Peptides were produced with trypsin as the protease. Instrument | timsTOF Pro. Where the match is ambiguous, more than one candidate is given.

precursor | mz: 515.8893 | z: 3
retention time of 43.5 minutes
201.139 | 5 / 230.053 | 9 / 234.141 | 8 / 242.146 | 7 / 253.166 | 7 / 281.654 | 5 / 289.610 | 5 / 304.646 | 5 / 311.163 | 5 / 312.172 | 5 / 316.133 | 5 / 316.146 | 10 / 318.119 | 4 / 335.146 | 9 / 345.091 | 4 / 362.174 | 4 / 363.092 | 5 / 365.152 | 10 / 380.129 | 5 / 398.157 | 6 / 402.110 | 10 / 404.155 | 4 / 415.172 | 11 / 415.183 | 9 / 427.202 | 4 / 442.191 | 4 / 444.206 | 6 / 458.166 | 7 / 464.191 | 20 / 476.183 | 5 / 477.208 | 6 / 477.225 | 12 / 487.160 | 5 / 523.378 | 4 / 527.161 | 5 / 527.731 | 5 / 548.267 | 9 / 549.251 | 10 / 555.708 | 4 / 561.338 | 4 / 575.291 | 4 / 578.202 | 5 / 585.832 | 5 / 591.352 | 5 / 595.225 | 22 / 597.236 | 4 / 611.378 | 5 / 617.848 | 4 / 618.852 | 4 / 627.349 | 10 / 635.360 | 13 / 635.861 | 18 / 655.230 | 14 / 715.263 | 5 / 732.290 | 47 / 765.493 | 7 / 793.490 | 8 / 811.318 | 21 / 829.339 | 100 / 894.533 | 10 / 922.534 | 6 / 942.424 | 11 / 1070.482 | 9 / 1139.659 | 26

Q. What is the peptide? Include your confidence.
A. C(cam)DSLQIPHMEC(cam)R
Confidence: very strong

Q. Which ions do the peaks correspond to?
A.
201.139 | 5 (n/a) / 230.053 | 9 (n/a) / 234.141 | 8 (n/a) / 242.146 | 7 (n/a) / 253.166 | 7 (n/a) / 281.654 | 5 (n/a) / 289.610 | 5 (y4-NH3^2) / 304.646 | 5 (n/a) / 311.163 | 5 (n/a) / 312.172 | 5 (n/a) / 316.133 | 5 (n/a) / 316.146 | 10 (int. DSL) / 318.119 | 4 (y2-NH3) / 335.146 | 9 (y2) / 345.091 | 4 (b3-H2O) / 362.174 | 4 (n/a) / 363.092 | 5 (b3) / 365.152 | 10 (n/a) / 380.129 | 5 (n/a) / 398.157 | 6 (n/a) / 402.110 | 10 (n/a) / 404.155 | 4 (n/a) / 415.172 | 11 (y6^2) / 415.183 | 9 (n/a) / 427.202 | 4 (n/a) / 442.191 | 4 (n/a) / 444.206 | 6 (int. DSLQ) / 458.166 | 7 (b4-H2O) / 464.191 | 20 (y3) / 476.183 | 5 (b4) / 477.208 | 6 (n/a) / 477.225 | 12 (n/a) / 487.160 | 5 (n/a) / 523.378 | 4 (n/a) / 527.161 | 5 (n/a) / 527.731 | 5 (n/a) / 548.267 | 9 (n/a) / 549.251 | 10 (n/a) / 555.708 | 4 (n/a) / 561.338 | 4 (n/a) / 575.291 | 4 (n/a) / 578.202 | 5 (y4-NH3) / 585.832 | 5 (n/a) / 591.352 | 5 (n/a) / 595.225 | 22 (y4) / 597.236 | 4 (n/a) / 611.378 | 5 (n/a) / 617.848 | 4 (n/a) / 618.852 | 4 (n/a) / 627.349 | 10 (n/a) / 635.360 | 13 (n/a) / 635.861 | 18 (n/a) / 655.230 | 14 (int. PHMEC(cam)) / 715.263 | 5 (y5-NH3) / 732.290 | 47 (y5) / 765.493 | 7 (n/a) / 793.490 | 8 (n/a) / 811.318 | 21 (y6-H2O) / 829.339 | 100 (y6) / 894.533 | 10 (n/a) / 922.534 | 6 (n/a) / 942.424 | 11 (y7) / 1070.482 | 9 (y8) / 1139.659 | 26 (n/a)

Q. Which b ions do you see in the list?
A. b3 and b4.

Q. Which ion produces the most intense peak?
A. The ion at m/z 829.339 is y6, corresponding to the last 6 residues (PHMECR), charge 1+.

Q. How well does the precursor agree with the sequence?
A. Theoretical m/z 515.8917; mass error -4.7 ppm.

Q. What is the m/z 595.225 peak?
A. m/z 595.225 is due to y4, that is, the last 4 residues (MECR), charge 1+.